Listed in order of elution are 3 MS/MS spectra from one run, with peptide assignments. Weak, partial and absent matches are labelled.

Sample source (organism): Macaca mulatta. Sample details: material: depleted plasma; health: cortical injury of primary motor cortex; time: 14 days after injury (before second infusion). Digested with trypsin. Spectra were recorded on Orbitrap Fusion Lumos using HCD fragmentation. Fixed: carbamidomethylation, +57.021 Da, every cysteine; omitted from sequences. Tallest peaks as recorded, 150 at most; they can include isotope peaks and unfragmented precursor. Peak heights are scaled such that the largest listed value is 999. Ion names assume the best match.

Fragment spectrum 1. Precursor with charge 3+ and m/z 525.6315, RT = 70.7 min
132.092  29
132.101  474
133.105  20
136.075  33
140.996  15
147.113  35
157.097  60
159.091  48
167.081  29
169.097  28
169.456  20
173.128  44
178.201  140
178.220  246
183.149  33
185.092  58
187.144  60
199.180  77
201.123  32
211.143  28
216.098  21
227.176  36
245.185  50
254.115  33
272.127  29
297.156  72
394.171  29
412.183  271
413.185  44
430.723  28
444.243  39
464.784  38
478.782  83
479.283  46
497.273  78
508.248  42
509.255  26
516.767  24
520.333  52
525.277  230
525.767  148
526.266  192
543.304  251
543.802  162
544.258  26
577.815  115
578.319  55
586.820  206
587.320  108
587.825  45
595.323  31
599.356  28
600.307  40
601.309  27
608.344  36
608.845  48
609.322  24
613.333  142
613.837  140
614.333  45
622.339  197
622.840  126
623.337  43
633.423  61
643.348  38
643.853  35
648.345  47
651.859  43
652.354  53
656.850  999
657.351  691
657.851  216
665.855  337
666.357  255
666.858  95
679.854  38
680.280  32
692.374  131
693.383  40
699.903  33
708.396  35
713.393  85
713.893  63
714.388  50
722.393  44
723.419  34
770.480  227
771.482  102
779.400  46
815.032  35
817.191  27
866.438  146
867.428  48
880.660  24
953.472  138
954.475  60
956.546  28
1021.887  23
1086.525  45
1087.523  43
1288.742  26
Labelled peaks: y1 +L at 132.101, y2 +L at 245.185, b2 +II at 227.176, b4 +HR at 520.333, b5 +I at 633.423, b6 +H at 770.480, b7 +W at 956.546, b7^2+ at 478.782, b8^2+ +E at 543.304, b9^2+ +S at 586.820, b10^2+ +A at 622.339, b11^2+ +S at 665.855, b12^2+ +L at 722.393, b9-18^2+ at 577.815, b10-18^2+ at 613.333, b11-18^2+ at 656.850, b12-18^2+ at 713.393, a2 at 199.180, int. SL-28 at 173.128, int. SL at 201.123, immonium W at 159.091, y1 13C at 133.105, b7^2+ 13C at 479.283, b8^2+ 13C at 543.802, b9-18^2+ 13C at 578.319, b9^2+ 13C at 587.320, b9^2+ 13C2 at 587.825, b10-18^2+ 13C at 613.837, b10-18^2+ 13C2 at 614.333, b10^2+ 13C at 622.840, b10^2+ 13C2 at 623.337, b11-18^2+ 13C at 657.351, b11-18^2+ 13C2 at 657.851, b11^2+ 13C at 666.357, b11^2+ 13C2 at 666.858, b12-18^2+ 13C at 713.893, b6 13C at 771.482
Possible sequences:
1) IIHRIHWESASLL (prob. 99%)
Calculated monoisotopic mass: 1573.8729 Da
Precursor neutral mass: 1573.873 Da
Termini: one end was not made by the enzyme

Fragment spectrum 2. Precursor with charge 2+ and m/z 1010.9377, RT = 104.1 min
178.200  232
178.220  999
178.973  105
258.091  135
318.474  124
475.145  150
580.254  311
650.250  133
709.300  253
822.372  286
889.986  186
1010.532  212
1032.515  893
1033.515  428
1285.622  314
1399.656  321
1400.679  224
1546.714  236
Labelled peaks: y5 at 580.254, y6 +E at 709.300, y7 +L at 822.372, y9 +PI at 1032.515, y12 +N[Ammonia-loss]GV at 1285.622, y13 +N at 1399.656, y14 +F at 1546.714, b4 at 475.145, int. PC at 258.091, y9 13C at 1033.515
Possible sequences:
1) CGPCFNN[Ammonia-loss]GVPILEGTSCR (prob. 35%)
2) anything else (prob. 65%)
Precursor neutral mass: 2019.861 Da

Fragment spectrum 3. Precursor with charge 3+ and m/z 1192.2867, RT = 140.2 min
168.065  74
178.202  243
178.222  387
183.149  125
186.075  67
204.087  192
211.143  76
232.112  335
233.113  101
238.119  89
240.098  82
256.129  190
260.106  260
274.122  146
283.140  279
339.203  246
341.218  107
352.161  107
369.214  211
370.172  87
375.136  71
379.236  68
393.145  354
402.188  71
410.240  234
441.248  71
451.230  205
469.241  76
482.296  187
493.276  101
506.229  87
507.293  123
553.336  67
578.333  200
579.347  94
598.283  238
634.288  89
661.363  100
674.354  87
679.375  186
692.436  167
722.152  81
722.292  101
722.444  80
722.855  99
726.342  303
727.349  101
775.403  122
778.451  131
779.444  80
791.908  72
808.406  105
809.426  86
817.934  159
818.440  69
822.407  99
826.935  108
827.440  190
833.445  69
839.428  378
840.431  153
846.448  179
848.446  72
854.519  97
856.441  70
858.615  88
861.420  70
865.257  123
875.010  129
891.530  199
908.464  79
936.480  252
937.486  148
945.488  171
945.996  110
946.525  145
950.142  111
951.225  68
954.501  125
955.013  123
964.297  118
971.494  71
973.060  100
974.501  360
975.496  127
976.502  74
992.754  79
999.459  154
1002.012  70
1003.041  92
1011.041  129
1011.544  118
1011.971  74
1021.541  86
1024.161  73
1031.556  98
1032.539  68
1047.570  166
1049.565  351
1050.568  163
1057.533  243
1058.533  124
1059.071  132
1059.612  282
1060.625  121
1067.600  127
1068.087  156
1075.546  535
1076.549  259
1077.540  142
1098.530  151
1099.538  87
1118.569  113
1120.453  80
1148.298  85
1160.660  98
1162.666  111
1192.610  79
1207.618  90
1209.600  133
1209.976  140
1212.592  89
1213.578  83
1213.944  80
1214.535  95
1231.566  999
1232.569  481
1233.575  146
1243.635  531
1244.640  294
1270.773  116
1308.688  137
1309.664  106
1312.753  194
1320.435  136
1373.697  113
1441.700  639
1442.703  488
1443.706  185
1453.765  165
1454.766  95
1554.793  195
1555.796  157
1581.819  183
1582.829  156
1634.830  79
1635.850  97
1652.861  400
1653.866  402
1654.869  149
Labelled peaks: y3 +CVD at 393.145, y4 +L at 506.229, y5 +Q at 634.288, y11 at 1231.566, y13 +PL at 1441.700, y14 +L at 1554.793, b6 at 674.354, b7 +T at 775.403, b8 +A at 846.448, b9 +Q at 974.501, b10 +T at 1075.546, b12 +PA at 1243.635, b14 +PI at 1453.765, b15 +Q at 1581.819, b16 +A at 1652.861, b16^2+ at 826.935, b19^2+ +PSA at 954.501, b20^2+ +I at 1011.041, y3-18 at 375.136, y11-17 at 1214.535, b10-18 at 1057.533, b16-17 at 1635.850, b16-18^2+ at 817.934, b19-18^2+ at 945.488, b21-17^2+ at 1059.071, a8 at 818.440, int. APS-18 at 238.119, int. APS at 256.129, int. PGQ at 283.140, int. PIQ at 339.203, int. PSAI at 369.214, int. PGQS at 370.172, int. PAPI at 379.236, int. APIQ at 410.240, int. PGQSV at 469.241, int. PSAIL at 482.296, int. PLPGQ at 493.276, int. PAPIQ at 507.293, int. PAPIQA at 578.333, int. PSAILP at 579.347, int. PGQSVE at 598.283, b16^2+ 13C at 827.440, b19-18^2+ 13C at 945.996, b9 13C at 975.496, b9 13C2 at 976.502, b20^2+ 13C at 1011.544, b10-18 13C at 1058.533, b10 13C at 1076.549, y11 13C at 1232.569, y11 13C2 at 1233.575, b12 13C at 1244.640, y13 13C at 1442.703, y13 13C2 at 1443.706, b14 13C at 1454.766, y14 13C at 1555.796, b15 13C at 1582.829, b16 13C at 1653.866, b16 13C2 at 1654.869
Possible sequences:
1) IKEATMTAQTPAPIQAPSAILPLPGQSVEQLCVD (prob. 90%)
Calculated monoisotopic mass: 3573.8423 Da
Precursor neutral mass: 3573.838 Da
Termini: one end was not made by the enzyme